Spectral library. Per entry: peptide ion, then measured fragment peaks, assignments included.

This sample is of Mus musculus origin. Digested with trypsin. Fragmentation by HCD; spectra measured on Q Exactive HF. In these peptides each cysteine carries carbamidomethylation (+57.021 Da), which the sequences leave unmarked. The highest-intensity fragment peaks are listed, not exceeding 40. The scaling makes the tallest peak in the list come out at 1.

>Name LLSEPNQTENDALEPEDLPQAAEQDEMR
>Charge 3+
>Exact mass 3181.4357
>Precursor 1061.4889
m/z | RelativeIntensity | assignment
168.066 | 0.080 | 
175.119 | 0.047 | y1
186.076 | 0.074 | 
204.087 | 0.185 | 
226.118 | 0.083 | int(PQ)
227.103 | 0.101 | int(EP)
274.092 | 0.043 | 
290.087 | 0.053 | 
297.155 | 0.084 | int(PQA)
305.046 | 0.107 | 
305.069 | 0.204 | 
342.130 | 0.499 | int(PED)
366.139 | 0.097 | 
427.218 | 0.083 | int(LSEP)
435.202 | 0.058 | y3
453.162 | 0.057 | 
455.214 | 0.162 | int(PEDL)
550.230 | 0.066 | y4
587.762 | 0.285 | y10(2+)
621.287 | 0.051 | 
678.287 | 0.093 | y5
719.033 | 0.065 | 
719.110 | 0.085 | 
782.407 | 0.045 | b7
799.320 | 0.061 | 
807.331 | 0.124 | y6
814.867 | 0.169 | y14(2+)
878.371 | 0.175 | y7
949.406 | 0.205 | y8
1077.461 | 0.087 | y9
1174.516 | 1.000 | y10
1241.564 | 0.077 | b11
1287.592 | 0.086 | y11
1288.578 | 0.046 | 
1312.595 | 0.096 | b12
1402.624 | 0.053 | y12
1425.675 | 0.053 | b13
1554.735 | 0.045 | b14
1555.721 | 0.088 | 
1628.731 | 0.203 | y14
Estimated confidence: confident